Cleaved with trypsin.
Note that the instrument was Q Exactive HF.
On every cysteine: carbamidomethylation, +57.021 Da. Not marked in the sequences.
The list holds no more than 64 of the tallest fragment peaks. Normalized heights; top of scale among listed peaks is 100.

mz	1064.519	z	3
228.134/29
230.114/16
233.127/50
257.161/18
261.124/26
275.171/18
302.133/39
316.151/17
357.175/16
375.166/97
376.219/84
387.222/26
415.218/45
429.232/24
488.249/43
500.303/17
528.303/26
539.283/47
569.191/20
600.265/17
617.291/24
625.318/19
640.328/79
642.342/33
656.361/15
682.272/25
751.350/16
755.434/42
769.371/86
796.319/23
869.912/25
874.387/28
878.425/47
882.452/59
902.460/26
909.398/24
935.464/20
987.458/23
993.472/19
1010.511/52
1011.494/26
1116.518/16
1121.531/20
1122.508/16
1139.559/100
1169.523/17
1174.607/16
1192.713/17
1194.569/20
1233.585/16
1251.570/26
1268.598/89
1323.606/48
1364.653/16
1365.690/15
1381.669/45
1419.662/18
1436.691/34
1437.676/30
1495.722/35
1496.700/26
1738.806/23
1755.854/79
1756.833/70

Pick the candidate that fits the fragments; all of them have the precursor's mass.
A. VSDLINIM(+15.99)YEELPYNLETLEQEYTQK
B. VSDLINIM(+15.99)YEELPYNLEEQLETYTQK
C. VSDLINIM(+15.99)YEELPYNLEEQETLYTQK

Candidate B. The b and y ions that match come to 18 for A, 22 for B and 20 for C.

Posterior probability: 99%
Peak annotations: 275.17 (y2); 376.22 (y3); 539.28 (y4); 640.33 (y5); 769.37 (y6); 882.45 (y7); 1010.51 (y8); 1139.56 (y9); 1268.60 (y10); 1381.67 (y11); 1495.72 (y12); 1755.85 (y14); 878.43 (y14 2+); 302.13 (b3); 415.22 (b4); 528.30 (b5); 642.34 (b6); 755.43 (b7); 902.46 (b8); 1194.57 (b10); 1323.61 (b11); 1436.69 (b12); 257.16 (y2-H2O); 751.35 (y6-H2O); 1121.53 (y9-H2O); 1251.57 (y10-NH3); 1364.65 (y11-NH3); 1738.81 (y14-NH3); 869.91 (y14-NH3 2+); 625.32 (b6-NH3); 1419.66 (b12-NH3); 387.22 (a4); 500.30 (a5); 228.13 (int(IN)); 230.11 (int(TQ)); 261.12 (int(IM(+15.99))); 316.15 (int(SDL)); 357.18 (int(NLE)); 375.17 (int(NIM(+15.99))); 429.23 (int(SDLI)); 488.25 (int(LPYN)); 569.19 (int(M(+15.99)YEE)); 617.29 (int(PYNLE))